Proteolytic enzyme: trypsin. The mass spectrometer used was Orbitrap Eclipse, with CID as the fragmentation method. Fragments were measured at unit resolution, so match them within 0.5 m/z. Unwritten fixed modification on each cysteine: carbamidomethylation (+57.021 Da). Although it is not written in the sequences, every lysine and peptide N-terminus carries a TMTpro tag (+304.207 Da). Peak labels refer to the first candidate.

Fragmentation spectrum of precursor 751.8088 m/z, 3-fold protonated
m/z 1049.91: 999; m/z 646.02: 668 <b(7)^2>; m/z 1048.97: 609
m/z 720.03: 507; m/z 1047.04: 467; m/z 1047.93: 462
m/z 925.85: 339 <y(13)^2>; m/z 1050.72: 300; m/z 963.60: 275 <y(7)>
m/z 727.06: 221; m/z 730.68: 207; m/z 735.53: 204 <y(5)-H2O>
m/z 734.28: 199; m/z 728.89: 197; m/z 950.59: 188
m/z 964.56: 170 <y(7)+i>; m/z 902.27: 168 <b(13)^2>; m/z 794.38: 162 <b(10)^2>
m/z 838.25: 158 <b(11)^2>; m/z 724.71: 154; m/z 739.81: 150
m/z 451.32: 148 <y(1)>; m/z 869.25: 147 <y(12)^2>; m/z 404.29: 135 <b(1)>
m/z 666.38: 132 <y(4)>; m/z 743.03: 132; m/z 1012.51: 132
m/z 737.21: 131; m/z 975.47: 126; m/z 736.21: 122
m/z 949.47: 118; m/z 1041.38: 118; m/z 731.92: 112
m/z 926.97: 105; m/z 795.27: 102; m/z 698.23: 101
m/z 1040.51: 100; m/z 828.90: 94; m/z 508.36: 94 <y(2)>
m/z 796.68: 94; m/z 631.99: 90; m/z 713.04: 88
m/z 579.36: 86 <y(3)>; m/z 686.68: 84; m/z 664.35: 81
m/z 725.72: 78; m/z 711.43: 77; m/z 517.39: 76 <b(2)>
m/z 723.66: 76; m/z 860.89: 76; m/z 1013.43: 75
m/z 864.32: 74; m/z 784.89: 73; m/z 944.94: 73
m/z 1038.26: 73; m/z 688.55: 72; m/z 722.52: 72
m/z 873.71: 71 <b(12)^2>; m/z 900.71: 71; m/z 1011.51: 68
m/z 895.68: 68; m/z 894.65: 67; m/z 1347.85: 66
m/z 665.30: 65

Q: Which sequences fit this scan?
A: VLGAVNKPLSSAGK
Conf.: high, 99%
Other possibilities: -